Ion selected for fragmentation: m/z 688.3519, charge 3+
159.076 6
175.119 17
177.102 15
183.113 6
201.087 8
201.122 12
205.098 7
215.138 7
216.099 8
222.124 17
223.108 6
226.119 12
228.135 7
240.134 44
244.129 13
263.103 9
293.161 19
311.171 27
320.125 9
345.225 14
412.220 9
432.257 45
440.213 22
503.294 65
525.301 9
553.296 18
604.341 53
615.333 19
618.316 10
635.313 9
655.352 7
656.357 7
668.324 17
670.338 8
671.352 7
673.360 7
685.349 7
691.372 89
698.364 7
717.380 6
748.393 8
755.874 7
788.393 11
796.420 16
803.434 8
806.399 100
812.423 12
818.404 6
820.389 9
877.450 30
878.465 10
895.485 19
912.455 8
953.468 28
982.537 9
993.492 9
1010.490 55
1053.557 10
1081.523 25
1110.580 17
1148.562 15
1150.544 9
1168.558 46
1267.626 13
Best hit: (pyro)-QKAELDKVSAGFDSTASGLR, probability 99%
Modified residues: cyclisation to pyroglutamate on the N-terminus
Molecular formula: C88H143N25O32
Theoretical neutral mass: 2062.0331 Da
Error: +0.4 ppm
Bond coverage: 17 of 19
Order not shown by the fragments: Q1-K2, G18-L19
Ion assignments:
159.076: int(SA)
175.119: y1
177.102: int(GF-CO)
201.087: int(AE)
205.098: int(GF)
216.099: int(SAG)
222.124: b2-H2O
223.108: b2-NH3
240.134: b2
244.129: int(DK)
263.103: int(FD)
293.161: b3-H2O
311.171: b3
320.125: int(GFD)
345.225: y3
412.220: a4
432.257: y4
440.213: b4
503.294: y5
525.301: a5
553.296: b5
604.341: y6
668.324: b6
673.360: y7-H2O
691.372: y7
698.364: y14^2+
755.874: y15^2+
788.393: y8-H2O
796.420: b7
806.399: y8
812.423: y16^2+
878.465: b8-NH3
895.485: b8
912.455: y18^2+
953.468: y9
1010.490: y10
1053.557: b10
1081.523: y11
1110.580: b11
1150.544: y12-H2O
1168.558: y12
1267.626: y13

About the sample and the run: This sample is of Maribacter sp. MAR_2009_72 origin. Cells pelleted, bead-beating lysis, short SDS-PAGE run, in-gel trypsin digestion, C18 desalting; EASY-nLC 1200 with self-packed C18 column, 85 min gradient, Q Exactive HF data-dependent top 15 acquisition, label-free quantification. Sample conditions: strain: MAR_2009_72 (DSM 29384); material: cells; medium: HaHa_100V with 0.3 g/L casamino acids; treatment: galactose; dose: 2 g/L; time: harvest at OD600 0.25. The sample was digested using trypsin. MS/MS on Q Exactive HF, fragmentation by HCD.